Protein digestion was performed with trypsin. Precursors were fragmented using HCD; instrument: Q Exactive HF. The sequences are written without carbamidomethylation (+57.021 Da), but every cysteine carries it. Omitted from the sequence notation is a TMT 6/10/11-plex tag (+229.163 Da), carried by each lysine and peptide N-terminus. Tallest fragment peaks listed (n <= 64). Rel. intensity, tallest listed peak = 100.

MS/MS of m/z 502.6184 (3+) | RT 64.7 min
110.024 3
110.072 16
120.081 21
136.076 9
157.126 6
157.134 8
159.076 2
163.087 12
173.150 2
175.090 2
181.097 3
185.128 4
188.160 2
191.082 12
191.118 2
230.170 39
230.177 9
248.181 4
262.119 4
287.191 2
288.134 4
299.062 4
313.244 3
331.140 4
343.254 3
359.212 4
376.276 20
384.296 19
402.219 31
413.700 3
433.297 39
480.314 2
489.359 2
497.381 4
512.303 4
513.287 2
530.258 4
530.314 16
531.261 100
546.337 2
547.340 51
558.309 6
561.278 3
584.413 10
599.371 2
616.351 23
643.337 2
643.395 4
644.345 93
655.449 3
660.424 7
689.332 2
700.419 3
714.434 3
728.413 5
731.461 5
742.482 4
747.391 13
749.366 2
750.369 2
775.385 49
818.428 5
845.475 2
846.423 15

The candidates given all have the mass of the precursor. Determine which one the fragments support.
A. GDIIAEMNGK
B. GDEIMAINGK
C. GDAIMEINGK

Candidate B, GDEIMAINGK. Compare the matched b and y ions: 5 for A, 11 for B and 7 for C.

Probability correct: 99%
Assignments: int(AI-CO) 157.134, int(AI) 185.128, cleaved tag 230.170, b1 287.191, y1 376.276, b2 402.219, y2 433.297, y3-NH3 530.314, b3 531.261, y3 547.340, a4 616.351, y4-NH3 643.395, b4 644.345, y4 660.424, y5-NH3 714.434, y5 731.461, a5 747.391, b5 775.385, a6 818.428, y6-NH3 845.475, b6 846.423